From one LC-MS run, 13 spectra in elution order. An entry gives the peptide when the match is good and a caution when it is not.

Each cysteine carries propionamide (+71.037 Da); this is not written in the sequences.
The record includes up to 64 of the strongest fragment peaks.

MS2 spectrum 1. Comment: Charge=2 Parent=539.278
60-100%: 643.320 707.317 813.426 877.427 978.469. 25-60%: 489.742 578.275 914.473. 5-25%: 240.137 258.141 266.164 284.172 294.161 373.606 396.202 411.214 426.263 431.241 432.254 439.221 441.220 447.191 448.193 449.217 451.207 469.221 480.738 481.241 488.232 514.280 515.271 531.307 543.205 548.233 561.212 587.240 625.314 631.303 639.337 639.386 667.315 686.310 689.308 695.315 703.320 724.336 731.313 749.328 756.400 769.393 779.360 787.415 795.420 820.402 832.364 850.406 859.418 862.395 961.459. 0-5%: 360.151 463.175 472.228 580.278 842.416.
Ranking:
#1 VTGIEM[Oxidation]FHK (99%)
Modifications: oxidation on M6
Intensity explained: 68%
Backbone bonds with an ion: 7 of 8
From protein: Elongation factor Tu, mitochondrial (TUFM, P49411)
Protein positions: 306-314
Order taken from the database: H8-K9
Explained peaks:
b3-18	240.137
b3	258.141
y2-18	266.164
y2	284.172
y3	431.241
y7(2+)	439.221
int GIEM[Oxidation]	447.191
y8-18(2+)	480.738
y8-18(2+) M+1	481.241
y8(2+)	489.742
y4-64	514.280
int EM[Oxidation]FH	561.212
y4	578.275
y5-64	643.320
y5-18	689.308
y5	707.317
y6-64	756.400
y7-64	813.426
y6	820.402
y7-18	859.418
y7	877.427
y8-64	914.473
y8-17	961.459
y8	978.469

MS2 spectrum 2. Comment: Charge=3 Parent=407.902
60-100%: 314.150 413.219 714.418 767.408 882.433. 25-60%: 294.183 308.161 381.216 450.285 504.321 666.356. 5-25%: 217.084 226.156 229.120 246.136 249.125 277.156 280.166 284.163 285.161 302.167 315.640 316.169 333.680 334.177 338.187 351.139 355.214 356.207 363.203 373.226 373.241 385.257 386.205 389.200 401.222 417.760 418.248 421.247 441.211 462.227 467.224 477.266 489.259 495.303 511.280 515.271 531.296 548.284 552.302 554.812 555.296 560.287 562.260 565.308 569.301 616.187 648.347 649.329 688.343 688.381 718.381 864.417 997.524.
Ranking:
#1 LLLDTTDKFR (99%)
Modifications: none
Intensity explained: 32%
Backbone bonds with an ion: 6 of 9
From protein: Spectrin beta chain, non-erythrocytic 2 (SPTBN2, O15020)
Protein positions: 1902-1911
Order taken from the database: K8-R10
Explained peaks:
y5(2+)	333.680
y3	450.285
y8-18(2+)	489.259
y4-17	548.284
y9(2+)	554.812
y4	565.308
y5-18	648.347
y5-17	649.329
y5	666.356
y6	767.408
y7-18	864.417
y7	882.433

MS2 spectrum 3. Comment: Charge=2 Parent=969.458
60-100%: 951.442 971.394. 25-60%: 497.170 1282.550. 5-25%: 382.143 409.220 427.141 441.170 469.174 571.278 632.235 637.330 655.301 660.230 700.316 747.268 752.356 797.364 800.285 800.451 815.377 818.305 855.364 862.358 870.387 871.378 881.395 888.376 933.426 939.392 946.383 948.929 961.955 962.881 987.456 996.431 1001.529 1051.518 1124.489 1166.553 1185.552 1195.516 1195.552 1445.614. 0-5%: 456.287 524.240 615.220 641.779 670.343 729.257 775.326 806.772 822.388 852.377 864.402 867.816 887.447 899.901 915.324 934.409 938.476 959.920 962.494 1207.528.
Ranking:
#1 ATPATEESTVPTTQSSAM[Oxidation]L (85%)
#2 another sequence or form (15%)
Modifications: oxidation on M18
Intensity explained: 21%
Backbone bonds with an ion: 5 of 18
From protein: CaM kinase-like vesicle-associated protein (CAMKV, Q8NCB2)
Protein positions: 434-452
Order taken from the database: A1-E6, S8-V10, P11-T12, T13-Q14, S15-L19
Explained peaks:
y5	524.240
b6	571.278
b7	700.316
b9-18	870.387
y9-64	887.447
y9-18	933.426
y9-17	934.409
y9	951.442
b10	987.456
b12	1185.552

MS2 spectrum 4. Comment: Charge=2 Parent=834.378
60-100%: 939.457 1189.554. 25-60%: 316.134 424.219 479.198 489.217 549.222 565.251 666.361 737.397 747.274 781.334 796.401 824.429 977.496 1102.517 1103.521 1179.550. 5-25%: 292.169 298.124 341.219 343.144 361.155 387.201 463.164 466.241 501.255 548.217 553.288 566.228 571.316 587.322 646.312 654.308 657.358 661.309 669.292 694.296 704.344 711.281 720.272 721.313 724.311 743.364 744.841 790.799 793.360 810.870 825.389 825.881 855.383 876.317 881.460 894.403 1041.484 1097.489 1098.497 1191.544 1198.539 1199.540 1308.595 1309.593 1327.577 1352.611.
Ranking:
#1 CSVQN[Deamidated]GLLGCYPDR (70%)
#2 another sequence or form (30%)
Explained peaks:
b3-18	343.144
b3	361.155
y3	387.201
b4	489.217
y11(2+)	654.308
y5	724.311
y6	781.334
y10	1179.550

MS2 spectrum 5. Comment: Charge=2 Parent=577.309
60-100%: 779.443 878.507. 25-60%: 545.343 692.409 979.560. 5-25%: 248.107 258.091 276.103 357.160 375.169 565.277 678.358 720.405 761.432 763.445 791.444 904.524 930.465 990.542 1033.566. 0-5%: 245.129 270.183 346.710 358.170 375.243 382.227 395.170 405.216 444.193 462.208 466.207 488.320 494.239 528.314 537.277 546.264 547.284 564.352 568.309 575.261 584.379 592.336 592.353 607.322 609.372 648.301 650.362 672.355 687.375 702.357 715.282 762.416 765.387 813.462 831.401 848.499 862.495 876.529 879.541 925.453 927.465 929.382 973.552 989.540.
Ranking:
#1 CTVSFGLLSR (99%)
Modifications: only the fixed ones
Intensity explained: 62%
Backbone bonds with an ion: 6 of 9
From protein: WD repeat-containing protein 7 (WDR7, Q9Y4E6)
Protein positions: 831-840
Order taken from the database: L7-R10
Explained peaks:
y2-17	245.129
a2	248.107
b2-18	258.091
b2	276.103
y6(2+)	346.710
b3-18	357.160
b3	375.169
int SFGL	405.216
b4-18	444.193
b4	462.208
y4	488.320
y5-17	528.314
y5	545.343
precursor-18(2+)	568.309
y6	692.409
y7-18	761.432
y7-17	762.416
y7	779.443
y8	878.507
y9	979.560

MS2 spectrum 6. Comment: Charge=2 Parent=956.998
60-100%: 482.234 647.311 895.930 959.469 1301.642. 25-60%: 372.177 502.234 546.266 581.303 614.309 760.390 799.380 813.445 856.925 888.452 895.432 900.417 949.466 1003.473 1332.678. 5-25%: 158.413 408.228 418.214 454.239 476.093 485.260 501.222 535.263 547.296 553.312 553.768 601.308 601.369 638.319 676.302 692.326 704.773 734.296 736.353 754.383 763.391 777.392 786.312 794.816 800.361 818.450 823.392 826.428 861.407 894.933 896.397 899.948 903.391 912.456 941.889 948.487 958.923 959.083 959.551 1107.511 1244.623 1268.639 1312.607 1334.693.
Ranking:
#1 SLSGHVGFDSLPDQLVNK (65%)
#2 another sequence or form (35%)
Explained peaks:
a5	454.239
b5	482.234
a6	553.312
b6	581.303
y5	601.369
b7	638.319
b15(2+)	777.392
y7	813.445
y16(2+)	856.925
b9	900.417
precursor-17(2+)	948.487
b13	1312.607
y12	1332.678

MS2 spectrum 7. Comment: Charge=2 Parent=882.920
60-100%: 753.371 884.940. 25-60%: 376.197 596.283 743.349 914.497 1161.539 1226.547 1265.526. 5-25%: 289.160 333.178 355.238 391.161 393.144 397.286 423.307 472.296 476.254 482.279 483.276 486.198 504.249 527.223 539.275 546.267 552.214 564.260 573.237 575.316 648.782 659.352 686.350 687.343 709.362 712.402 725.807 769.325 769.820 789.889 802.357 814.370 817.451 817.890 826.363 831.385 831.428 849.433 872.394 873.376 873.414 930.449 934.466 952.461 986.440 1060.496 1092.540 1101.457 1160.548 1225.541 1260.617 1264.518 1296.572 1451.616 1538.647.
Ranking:
#1 MGAPESGLAEYLFDKH (80%)
#2 another sequence or form (20%)
Explained peaks:
b5	486.198
y4	546.267
b6	573.237
y5	659.352
b8	743.349
y13(2+)	753.371
b9	814.370

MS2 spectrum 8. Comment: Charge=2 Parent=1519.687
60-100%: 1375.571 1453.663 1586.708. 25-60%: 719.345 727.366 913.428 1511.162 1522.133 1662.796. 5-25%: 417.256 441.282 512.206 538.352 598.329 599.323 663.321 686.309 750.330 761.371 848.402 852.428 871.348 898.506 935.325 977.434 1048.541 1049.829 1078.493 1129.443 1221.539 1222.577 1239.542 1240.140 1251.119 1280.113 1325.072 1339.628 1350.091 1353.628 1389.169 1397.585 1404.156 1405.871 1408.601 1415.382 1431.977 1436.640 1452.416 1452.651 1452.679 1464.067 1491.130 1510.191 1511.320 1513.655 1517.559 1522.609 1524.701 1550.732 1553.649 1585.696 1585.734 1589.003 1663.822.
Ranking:
#1 LLNQEEGEYYN[Deamidated]VPIPEGDEEGNMELR (50%)
#2 LLNQEEGEYYNVPIPEGDEEGNMELR as its M+1 isotope (5%)
#3 another sequence or form (45%)
Explained peaks for the first candidate:
y3	417.256
b5	598.329
y6	719.345
b6	727.366
y7	848.402
b8	913.428
y8	977.434
b10-18	1221.539
b10	1239.542
y12	1375.571
y24-18(2+)	1397.585
b12-17	1436.640
b12	1453.663
precursor-17(2+)	1511.162
b13	1550.732
y14	1585.734
b14	1663.822

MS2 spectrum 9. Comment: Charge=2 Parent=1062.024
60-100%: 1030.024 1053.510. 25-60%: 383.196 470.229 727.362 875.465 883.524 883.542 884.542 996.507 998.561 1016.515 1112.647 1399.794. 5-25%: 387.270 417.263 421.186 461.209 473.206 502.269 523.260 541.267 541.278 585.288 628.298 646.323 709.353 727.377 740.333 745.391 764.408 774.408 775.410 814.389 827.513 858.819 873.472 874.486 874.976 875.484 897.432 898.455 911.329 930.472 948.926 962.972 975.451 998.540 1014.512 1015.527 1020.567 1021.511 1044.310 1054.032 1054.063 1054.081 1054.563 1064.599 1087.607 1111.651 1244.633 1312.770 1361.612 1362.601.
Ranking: no reliable match

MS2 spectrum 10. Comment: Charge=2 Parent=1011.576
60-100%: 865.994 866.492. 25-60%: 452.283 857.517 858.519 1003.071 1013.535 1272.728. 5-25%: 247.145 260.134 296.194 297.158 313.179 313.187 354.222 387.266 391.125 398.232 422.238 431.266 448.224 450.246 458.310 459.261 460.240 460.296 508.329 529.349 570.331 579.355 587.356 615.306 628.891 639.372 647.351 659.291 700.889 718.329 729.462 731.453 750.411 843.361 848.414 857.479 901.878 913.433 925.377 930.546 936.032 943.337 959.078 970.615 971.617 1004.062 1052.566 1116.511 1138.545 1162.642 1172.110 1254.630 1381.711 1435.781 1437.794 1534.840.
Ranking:
#1 YKPVVYSNTIQSLAAIVR (99%)
Modifications: none
Intensity explained: 48%
Backbone bonds with an ion: 10 of 17
From protein: Guanine nucleotide-binding protein G(o) subunit alpha (GNAO1, P09471)
Protein positions: 69-86
Order taken from the database: Y1-K2, P3-V4, S7-T9, S12-L13, I16-R18
Explained peaks:
y3	387.266
y4	458.310
int PVVY	459.261
y5	529.349
b5-17	570.331
b5	587.356
b11(2+)	647.351
y7	729.462
b6	750.411
y16-17(2+)	857.479
y8	857.517
y8 M+1	858.519
y16(2+)	865.994
y16(2+) M+1	866.492
y9	970.615
precursor-17(2+)	1003.071
y12	1272.728
y13	1435.781
y14	1534.840

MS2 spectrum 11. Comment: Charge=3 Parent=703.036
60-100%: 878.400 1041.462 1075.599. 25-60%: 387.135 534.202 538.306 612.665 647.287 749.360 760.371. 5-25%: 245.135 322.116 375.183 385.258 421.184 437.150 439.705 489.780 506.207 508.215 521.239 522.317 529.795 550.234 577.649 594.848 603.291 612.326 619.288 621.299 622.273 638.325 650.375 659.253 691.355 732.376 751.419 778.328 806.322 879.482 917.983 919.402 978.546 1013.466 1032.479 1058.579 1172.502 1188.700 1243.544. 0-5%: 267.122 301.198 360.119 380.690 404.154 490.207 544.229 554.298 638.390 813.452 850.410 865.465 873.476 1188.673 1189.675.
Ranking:
#1 [Formyl]-MIPCDFLIPVQTQHPIR (85%)
#2 another sequence or form (15%)
Modifications: formylation on the N-terminus
Intensity explained: 56%
Backbone bonds with an ion: 12 of 16
From protein: Glucose-6-phosphate isomerase (GPI, P06744)
Protein positions: 401-417
Order taken from the database: M1-I2, P3-C4, P15-R17
Explained peaks:
a2	245.135
y3	385.258
int PCD	387.135
int CDF	437.150
y8(2+)	489.780
y4	522.317
y9-17(2+)	529.795
int PCDF	534.202
y9(2+)	538.306
b4	544.229
int CDFL	550.234
y10(2+)	594.848
y15(3+)	612.326
y15(3+) M+1	612.665
int PCDFL	647.287
y5	650.375
b5	659.253
int PVQTQH	691.355
y6	751.419
int PCDFLI	760.371
a6	778.328
b6	806.322
y7	879.482
y15(2+)	917.983
b7	919.402
y8	978.546
b8	1032.479
y9-17	1058.579
y9	1075.599
y10	1188.673
y10 M+1	1189.675

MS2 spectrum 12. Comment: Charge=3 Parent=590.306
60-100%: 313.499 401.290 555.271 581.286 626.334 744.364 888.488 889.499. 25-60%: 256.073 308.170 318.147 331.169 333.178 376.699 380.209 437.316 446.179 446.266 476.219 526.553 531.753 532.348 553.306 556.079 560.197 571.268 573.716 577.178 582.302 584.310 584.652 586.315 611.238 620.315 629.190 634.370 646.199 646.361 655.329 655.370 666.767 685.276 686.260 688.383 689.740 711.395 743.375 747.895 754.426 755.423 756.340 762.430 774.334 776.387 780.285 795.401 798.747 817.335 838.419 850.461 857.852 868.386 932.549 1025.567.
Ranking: none found

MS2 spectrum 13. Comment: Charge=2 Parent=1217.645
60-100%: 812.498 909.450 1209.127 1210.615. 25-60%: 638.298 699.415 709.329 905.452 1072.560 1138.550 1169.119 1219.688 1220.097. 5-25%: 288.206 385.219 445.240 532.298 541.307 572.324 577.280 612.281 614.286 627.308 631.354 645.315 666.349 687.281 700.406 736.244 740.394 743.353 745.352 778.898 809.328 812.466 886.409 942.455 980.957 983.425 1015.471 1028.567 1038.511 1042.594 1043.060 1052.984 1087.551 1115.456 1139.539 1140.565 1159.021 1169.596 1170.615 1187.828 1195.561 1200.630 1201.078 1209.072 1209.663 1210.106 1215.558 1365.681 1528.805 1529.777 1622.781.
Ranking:
#1 PPTGPGMAPVPTGVFTDIPISNIR (90%)
Modifications: none
Intensity explained: 31%
Backbone bonds with an ion: 8 of 23
From protein: Dihydrolipoyllysine-residue acetyltransferase component of pyruvate dehydrogenase complex, mitochondrial (DLAT, P10515)
Protein positions: 406-429
Order taken from the database: P2-M7, P9-V10, P11-F15, T16-D17, P19-N22, I23-R24
Explained peaks:
y2	288.206
y3-17	385.219
b7	638.298
y6	699.415
b8	709.329
y7	812.498
b10	905.452
y9	1028.567
y23(2+)	1169.119
precursor-17(2+)	1209.127
b17	1622.781

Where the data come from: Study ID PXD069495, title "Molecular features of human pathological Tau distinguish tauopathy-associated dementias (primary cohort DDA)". Source species: Homo sapiens. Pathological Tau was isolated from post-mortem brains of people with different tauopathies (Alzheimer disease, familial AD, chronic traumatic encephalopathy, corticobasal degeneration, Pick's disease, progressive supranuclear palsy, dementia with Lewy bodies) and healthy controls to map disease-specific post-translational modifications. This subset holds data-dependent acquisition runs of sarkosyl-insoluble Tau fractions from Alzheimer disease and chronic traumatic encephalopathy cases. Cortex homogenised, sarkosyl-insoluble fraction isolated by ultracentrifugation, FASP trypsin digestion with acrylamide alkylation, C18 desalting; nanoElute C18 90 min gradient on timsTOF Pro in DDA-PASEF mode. Experimental condition: material: cerebral cortex; clinical group: chronic traumatic encephalopathy; extract: sarkosyl-insoluble fraction. enzyme=trypsin. Mass spectrometer: timsTOF Pro.